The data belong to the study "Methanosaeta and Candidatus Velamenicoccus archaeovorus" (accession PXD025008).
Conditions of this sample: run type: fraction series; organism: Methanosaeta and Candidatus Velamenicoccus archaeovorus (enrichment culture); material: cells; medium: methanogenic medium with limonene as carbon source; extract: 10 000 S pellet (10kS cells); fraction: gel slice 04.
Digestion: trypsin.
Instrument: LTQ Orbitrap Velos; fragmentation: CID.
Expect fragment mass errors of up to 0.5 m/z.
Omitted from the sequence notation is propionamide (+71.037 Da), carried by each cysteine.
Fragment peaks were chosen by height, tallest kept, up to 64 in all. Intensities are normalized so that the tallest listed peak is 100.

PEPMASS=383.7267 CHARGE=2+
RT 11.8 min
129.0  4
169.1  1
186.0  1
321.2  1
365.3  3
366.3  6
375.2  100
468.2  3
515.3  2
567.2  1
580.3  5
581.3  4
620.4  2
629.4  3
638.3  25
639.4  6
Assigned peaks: y3 +SSK (321.2) | y4 +F (468.2) | y6 +GI (638.3) | y1-H2O (129.0) | b2-NH3 (169.1) | b5-H2O (515.3) | precursor-H2O++ (375.2) | y6 M+1 (639.4)
Candidates:
* KGIFSSK	99%
Formula: C35H59N9O10
Calculated mass: 765.4385 Da
Bond coverage: 3 of 6
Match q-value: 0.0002
Observed mass: 765.439 Da
Order not shown by the fragments: G2-I3, S5-K7